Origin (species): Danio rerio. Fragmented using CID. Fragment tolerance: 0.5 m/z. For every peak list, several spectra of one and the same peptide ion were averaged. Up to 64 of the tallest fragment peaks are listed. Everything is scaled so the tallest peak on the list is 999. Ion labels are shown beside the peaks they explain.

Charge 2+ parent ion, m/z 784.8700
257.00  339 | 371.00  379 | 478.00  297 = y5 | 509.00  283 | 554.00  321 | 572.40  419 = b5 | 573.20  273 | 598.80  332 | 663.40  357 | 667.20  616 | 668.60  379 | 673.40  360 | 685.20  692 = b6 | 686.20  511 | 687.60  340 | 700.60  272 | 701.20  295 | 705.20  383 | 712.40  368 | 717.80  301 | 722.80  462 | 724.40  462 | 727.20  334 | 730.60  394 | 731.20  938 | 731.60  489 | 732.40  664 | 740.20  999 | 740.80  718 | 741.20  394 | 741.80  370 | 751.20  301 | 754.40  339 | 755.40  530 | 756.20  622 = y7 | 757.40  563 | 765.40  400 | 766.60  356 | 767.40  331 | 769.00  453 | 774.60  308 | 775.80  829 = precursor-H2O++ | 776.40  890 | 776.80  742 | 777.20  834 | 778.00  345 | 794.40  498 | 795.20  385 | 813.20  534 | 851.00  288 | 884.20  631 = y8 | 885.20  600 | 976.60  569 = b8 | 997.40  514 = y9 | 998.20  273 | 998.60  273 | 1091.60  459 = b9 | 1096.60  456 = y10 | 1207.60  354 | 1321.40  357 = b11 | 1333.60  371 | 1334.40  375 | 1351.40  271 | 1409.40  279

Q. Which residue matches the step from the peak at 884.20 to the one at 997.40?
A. The distance between the peaks is 113.20, which fits the residue mass of leucine or isoleucine (L/I), 113.08.

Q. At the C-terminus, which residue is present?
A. Alanine (A).

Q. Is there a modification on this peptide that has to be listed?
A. No modifications to list.

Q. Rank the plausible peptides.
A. LTEEVIKYDDDSAA (confidence 99%)

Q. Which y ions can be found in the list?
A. y5, y7, y8, y9 and y10.